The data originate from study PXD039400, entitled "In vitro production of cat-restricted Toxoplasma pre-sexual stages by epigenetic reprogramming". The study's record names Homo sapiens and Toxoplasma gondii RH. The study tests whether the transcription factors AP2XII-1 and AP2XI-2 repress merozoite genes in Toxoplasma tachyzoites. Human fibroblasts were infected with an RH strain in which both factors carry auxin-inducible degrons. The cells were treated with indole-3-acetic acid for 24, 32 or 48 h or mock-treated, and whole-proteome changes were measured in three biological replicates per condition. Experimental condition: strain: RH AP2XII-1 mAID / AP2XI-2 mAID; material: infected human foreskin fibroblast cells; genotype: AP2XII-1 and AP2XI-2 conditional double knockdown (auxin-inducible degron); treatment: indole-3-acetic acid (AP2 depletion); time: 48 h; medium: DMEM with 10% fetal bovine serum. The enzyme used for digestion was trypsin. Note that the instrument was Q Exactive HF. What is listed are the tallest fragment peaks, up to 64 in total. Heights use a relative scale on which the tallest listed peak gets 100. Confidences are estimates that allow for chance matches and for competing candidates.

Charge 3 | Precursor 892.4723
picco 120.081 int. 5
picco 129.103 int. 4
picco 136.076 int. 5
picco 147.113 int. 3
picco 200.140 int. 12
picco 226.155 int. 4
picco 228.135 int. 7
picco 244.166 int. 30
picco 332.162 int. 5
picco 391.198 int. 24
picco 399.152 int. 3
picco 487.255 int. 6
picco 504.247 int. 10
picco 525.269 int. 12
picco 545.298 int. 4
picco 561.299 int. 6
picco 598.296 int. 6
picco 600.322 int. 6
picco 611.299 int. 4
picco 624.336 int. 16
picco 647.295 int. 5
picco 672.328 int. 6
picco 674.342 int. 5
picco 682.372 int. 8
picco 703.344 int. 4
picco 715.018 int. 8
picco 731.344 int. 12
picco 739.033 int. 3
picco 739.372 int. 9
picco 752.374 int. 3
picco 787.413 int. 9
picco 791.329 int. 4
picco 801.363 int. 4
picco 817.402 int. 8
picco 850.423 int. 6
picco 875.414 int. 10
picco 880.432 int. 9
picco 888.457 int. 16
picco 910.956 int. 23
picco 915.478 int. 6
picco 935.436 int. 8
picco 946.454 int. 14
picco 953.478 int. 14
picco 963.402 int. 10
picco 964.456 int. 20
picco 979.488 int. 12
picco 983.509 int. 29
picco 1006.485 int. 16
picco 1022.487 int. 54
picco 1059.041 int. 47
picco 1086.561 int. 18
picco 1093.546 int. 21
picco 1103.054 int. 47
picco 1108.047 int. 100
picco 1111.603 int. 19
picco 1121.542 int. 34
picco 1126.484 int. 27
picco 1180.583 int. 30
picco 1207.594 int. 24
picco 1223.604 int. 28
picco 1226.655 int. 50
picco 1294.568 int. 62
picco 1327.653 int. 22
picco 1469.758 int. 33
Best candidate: NLYLSC[Carbamidomethyl]VLKDDKPTLQLESVDPK
Probability correct: 0.99
PTMs: carbamidomethylation on C6
Elemental formula: C118H195N29O39S
Calculated mass: 2674.3888 Da
Error: +2.4 ppm
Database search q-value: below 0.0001
Fragment matches:
picco 120.081 int. 5 <?>
picco 129.103 int. 4 <y1-H2O>
picco 136.076 int. 5 <imm Y>
picco 147.113 int. 3 <y1>
picco 200.140 int. 12 <a2>
picco 226.155 int. 4 <y2-H2O>
picco 228.135 int. 7 <b2>
picco 244.166 int. 30 <y2>
picco 332.162 int. 5 <?>
picco 391.198 int. 24 <b3>
picco 399.152 int. 3 <?>
picco 487.255 int. 6 <b4-NH3>
picco 504.247 int. 10 <?>
picco 525.269 int. 12 <?>
picco 545.298 int. 4 <y5>
picco 561.299 int. 6 <?>
picco 598.296 int. 6 <?>
picco 600.322 int. 6 <?>
picco 611.299 int. 4 <?>
picco 624.336 int. 16 <?>
picco 647.295 int. 5 <?>
picco 672.328 int. 6 <?>
picco 674.342 int. 5 <y6>
picco 682.372 int. 8 <?>
picco 703.344 int. 4 <?>
picco 715.018 int. 8 <?>
picco 731.344 int. 12 <?>
picco 739.033 int. 3 <?>
picco 739.372 int. 9 <?>
picco 752.374 int. 3 <?>
picco 787.413 int. 9 <y7>
picco 791.329 int. 4 <?>
picco 801.363 int. 4 <?>
picco 817.402 int. 8 <?>
picco 850.423 int. 6 <b7>
picco 875.414 int. 10 <?>
picco 880.432 int. 9 <?>
picco 888.457 int. 16 <?>
picco 910.956 int. 23 <?>
picco 915.478 int. 6 <y8>
picco 935.436 int. 8 <?>
picco 946.454 int. 14 <b8-NH3>
picco 953.478 int. 14 <?>
picco 963.402 int. 10 <?>
picco 964.456 int. 20 <?>
picco 979.488 int. 12 <?>
picco 983.509 int. 29 <?>
picco 1006.485 int. 16 <?>
picco 1022.487 int. 54 <?>
picco 1059.041 int. 47 <?>
picco 1086.561 int. 18 <y19^2+>
picco 1093.546 int. 21 <?>
picco 1103.054 int. 47 <?>
picco 1108.047 int. 100 <?>
picco 1111.603 int. 19 <y10-H2O>
picco 1121.542 int. 34 <?>
picco 1126.484 int. 27 <?>
picco 1180.583 int. 30 <?>
picco 1207.594 int. 24 <b21-H2O^2+>
picco 1223.604 int. 28 <?>
picco 1226.655 int. 50 <y11>
picco 1294.568 int. 62 <?>
picco 1327.653 int. 22 <?>
picco 1469.758 int. 33 <y13>
Likely also present: VPNDVVPGDEVLFPAYSQDEPEMK [z=3] - y4 504.247, b5 525.269, b6 624.336, b10 1022.487, y11 1294.568